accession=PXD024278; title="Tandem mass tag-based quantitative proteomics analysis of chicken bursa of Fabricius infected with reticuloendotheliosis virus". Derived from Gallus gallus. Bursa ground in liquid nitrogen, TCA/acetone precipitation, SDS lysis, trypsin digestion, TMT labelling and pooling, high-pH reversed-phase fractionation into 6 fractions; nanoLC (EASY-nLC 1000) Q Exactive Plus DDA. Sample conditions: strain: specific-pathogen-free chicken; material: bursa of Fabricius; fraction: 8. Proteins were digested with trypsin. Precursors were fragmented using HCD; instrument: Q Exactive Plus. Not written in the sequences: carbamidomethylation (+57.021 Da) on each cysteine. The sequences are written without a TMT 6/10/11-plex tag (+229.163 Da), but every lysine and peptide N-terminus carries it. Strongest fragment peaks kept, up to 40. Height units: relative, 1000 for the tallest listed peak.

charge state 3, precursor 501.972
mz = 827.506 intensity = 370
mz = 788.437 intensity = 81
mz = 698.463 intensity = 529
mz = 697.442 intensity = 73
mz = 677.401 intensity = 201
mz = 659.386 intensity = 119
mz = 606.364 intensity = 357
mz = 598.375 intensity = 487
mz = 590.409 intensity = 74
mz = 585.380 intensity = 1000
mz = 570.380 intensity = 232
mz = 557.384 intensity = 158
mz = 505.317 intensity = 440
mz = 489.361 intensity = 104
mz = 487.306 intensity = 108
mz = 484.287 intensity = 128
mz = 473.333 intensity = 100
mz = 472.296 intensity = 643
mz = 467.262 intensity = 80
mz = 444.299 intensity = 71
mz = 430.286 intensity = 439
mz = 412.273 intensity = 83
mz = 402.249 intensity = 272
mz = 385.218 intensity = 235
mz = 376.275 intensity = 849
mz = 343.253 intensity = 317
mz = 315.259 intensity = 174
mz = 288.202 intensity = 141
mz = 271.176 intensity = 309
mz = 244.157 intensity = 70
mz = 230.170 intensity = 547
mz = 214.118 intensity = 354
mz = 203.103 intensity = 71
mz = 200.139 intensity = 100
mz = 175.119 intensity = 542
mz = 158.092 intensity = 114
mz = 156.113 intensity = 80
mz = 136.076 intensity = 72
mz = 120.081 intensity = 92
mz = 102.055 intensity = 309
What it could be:
* IELLEATEK: confident, 99%
Modified residues: only the fixed ones
Matched intensity: 60%
Cleavages seen: 8 of 8
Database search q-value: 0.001
Protein's organism: Gallus gallus
Order not fixed by the main ion series: none
Matched peaks: 102.055 -> imm(E), 230.170 -> intact tag, 244.157 -> y(2)-H2O 2+, 315.259 -> a(1), 343.253 -> b(1), 376.275 -> y(1), 444.299 -> a(2), 472.296 -> b(2), 487.306 -> y(2)-H2O, 505.317 -> y(2), 557.384 -> a(3), 585.380 -> b(3), 606.364 -> y(3), 659.386 -> y(4)-H2O, 677.401 -> y(4), 698.463 -> b(4), 788.437 -> y(5)-H2O, 827.506 -> b(5)